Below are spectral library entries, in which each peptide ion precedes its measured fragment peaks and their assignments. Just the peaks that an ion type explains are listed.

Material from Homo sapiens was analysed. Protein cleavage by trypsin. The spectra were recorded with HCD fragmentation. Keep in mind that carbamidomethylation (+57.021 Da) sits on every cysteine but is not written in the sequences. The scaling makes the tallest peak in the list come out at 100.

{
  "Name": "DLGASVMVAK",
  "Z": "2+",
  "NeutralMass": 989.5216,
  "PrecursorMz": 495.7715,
  "mz": [129.103, 130.087, 147.114, 171.113, 187.108, 201.124, 218.151, 229.119, 231.117, 268.130, 286.141, 315.167, 317.219, 318.149, 417.217, 448.261, 547.330, 634.362, 705.399, 744.409, 762.420],
  "height": [3, 1, 3, 1, 1, 100, 7, 14, 2, 1, 12, 3, 7, 3, 2, 9, 4, 15, 7, 2, 57],
  "label": ["y1-H2O", "y1-NH3", "y1", "int(LG)", "int(SV)", "a2", "y2", "b2", "int(VM)", "b3-H2O", "b3", "int(GASV)", "y3", "int(SVM)", "int(SVMV)", "y4", "y5", "y6", "y7", "y8-H2O", "y8"]
}
Confidence: 99%

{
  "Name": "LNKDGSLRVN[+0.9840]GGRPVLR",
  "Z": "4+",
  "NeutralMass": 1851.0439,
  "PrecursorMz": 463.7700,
  "mz": [112.087, 158.093, 175.119, 211.108, 230.077, 240.134, 242.667, 258.143, 377.738, 435.252, 461.273, 484.325, 484.789, 499.614, 542.314, 554.322, 682.892, 737.440, 740.408],
  "height": [7, 8, 41, 9, 9, 11, 7, 10, 100, 17, 50, 38, 7, 32, 24, 6, 13, 7, 17],
  "label": ["Imm-R-NH3", "y1-NH3", "y1", "b2-NH3", "int(N[+0.9840]GG)", "int(GSL-H2O)", "y4 2+", "int(GSL)", "y7 2+", "y8 2+", "y13 3+", "y4", "y9 2+", "y14 3+", "y15 3+", "y10-NH3 2+", "y13-NH3 2+", "y7-NH3", "y14-NH3 2+"]
}
Confidence: 98%

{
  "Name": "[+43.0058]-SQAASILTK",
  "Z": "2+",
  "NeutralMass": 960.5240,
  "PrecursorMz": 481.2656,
  "mz": [129.102, 130.086, 147.112, 187.143, 215.138, 230.149, 241.092, 242.075, 248.159, 259.102, 330.139, 343.196, 361.242, 407.242, 474.326, 561.358, 632.394, 686.404, 703.431, 814.461],
  "height": [37, 19, 34, 9, 6, 7, 32, 7, 31, 18, 16, 7, 32, 30, 10, 39, 62, 23, 100, 19],
  "label": ["y1-H2O", "y1-NH3", "y1", "int(LT-CO)", "int(LT)", "y2-H2O", "b2-H2O", "b2-NH3", "y2", "b2", "b3", "int(AASI)", "y3", "y8-H2O 2+", "y4", "y5", "y6", "y7-NH3", "y7", "y8-NH3"]
}
Confidence: 99%